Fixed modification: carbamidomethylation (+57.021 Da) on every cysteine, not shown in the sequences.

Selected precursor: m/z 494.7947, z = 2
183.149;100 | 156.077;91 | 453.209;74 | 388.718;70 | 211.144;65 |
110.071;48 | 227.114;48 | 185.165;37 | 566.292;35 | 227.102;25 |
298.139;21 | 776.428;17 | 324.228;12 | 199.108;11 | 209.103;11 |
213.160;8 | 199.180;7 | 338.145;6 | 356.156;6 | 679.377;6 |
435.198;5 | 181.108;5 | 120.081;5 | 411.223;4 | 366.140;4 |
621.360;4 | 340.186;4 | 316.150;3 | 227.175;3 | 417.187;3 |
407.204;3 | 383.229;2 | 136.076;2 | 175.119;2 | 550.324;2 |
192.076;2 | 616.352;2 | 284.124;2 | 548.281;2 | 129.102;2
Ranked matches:
1. LVPIIPEAH, 0.99
Modified residues: none
Calculated mass: 987.5753 Da
Bond coverage: 7 of 8
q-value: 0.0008
Precursor neutral mass: 987.575 Da
Specificity: one end was not made by the enzyme
Order taken from the database: L1-V2
Fragment matches: 110.071 = H immonium | 156.077 = y1 | 183.149 = int. PI-CO | 185.165 = a2 | 199.108 = int. PE-CO | 199.180 = int. II-CO | 209.103 = y2-H2O | 211.144 = int. PI | 213.160 = b2 | 227.102 = int. PE | 227.114 = y2 | 227.175 = int. II | 298.139 = int. PEA | 324.228 = int. PII | 338.145 = y3-H2O | 340.186 = int. IPE | 356.156 = y3 | 388.718 = y7(2+) | 411.223 = int. IPEA | 435.198 = y4-H2O | 453.209 = y4 | 548.281 = y5-H2O | 550.324 = int. PIIPE | 566.292 = y5 | 621.360 = int. PIIPEA | 679.377 = y6 | 776.428 = y7

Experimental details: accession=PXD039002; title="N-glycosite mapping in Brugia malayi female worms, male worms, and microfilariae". Biological source: Brugia malayi. Conditions of this sample: material: microfilariae; time: microfilariae; treatment: PNGase F deglycosylation in 18O water; extract: total tryptic peptides (no enrichment). Protease used: trypsin. Fragmentation by HCD; spectra measured on Q Exactive.